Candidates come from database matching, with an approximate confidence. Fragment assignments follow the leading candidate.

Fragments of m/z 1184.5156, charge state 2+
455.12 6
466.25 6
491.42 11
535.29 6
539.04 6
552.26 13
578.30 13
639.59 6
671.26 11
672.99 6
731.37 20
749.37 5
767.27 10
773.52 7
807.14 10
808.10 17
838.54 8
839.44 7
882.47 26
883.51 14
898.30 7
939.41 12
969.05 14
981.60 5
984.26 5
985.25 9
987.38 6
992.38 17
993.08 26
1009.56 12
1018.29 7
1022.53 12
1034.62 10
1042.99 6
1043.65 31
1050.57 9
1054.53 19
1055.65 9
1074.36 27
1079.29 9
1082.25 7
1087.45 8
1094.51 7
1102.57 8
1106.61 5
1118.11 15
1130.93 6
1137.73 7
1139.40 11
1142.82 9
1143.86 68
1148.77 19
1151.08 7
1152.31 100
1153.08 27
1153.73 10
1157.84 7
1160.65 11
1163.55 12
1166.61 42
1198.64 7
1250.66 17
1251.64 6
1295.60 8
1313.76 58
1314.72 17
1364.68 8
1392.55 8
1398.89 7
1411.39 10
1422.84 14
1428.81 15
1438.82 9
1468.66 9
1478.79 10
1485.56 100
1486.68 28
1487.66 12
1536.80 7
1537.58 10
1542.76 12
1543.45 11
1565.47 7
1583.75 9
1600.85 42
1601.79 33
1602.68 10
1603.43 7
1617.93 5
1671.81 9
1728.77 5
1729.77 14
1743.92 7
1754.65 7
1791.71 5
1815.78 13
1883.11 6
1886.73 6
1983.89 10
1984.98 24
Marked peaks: y5 = 491.42, y6 = 578.30, y10 = 1022.53, y13 = 1313.76, y14 = 1428.81, y15 = 1485.56, y16 = 1600.85, y17 = 1671.81, y18 = 1728.77, y19 = 1815.78, y20 = 1886.73, y21 = 1983.89, y22²⁺ = 1042.99, y24²⁺ = 1148.77, b6 = 552.26, b7 = 639.59, b9 = 767.27, b10 = 882.47, b11 = 939.41, b12 = 1054.53, b14 = 1198.64, y13-H2O = 1295.60, y15-NH3 = 1468.66, y16-NH3 = 1583.75, b6-NH3 = 535.29, b9-H2O = 749.37, b13-NH3 = 1094.51, b17-H2O = 1542.76, b10+i = 883.51, b12+i = 1055.65, y13+i = 1314.72, y15+i = 1486.68, y16+i = 1601.79
Candidates, best first:
1. APNTPASGAN[Deamidated]GDGSM[Oxidation]SQTQSGSTVK as its M+1 isotope	good
Calculated mass: 2366.0292 Da
Share of listed intensity explained: 39%
Backbone bonds with an ion: 15 of 24
Protein's organism: Achromobacter lyticus

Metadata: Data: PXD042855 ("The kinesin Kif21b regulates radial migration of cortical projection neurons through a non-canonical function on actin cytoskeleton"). The sample material stems from Mus musculus. Sample details: material: brain cortex; time: embryonic day 18. The sample was digested using trypsin. Mass spectrometer: Orbitrap Exploris 480. Fragmentation method: CID. The fragment scans are low resolution (about ±0.5 m/z).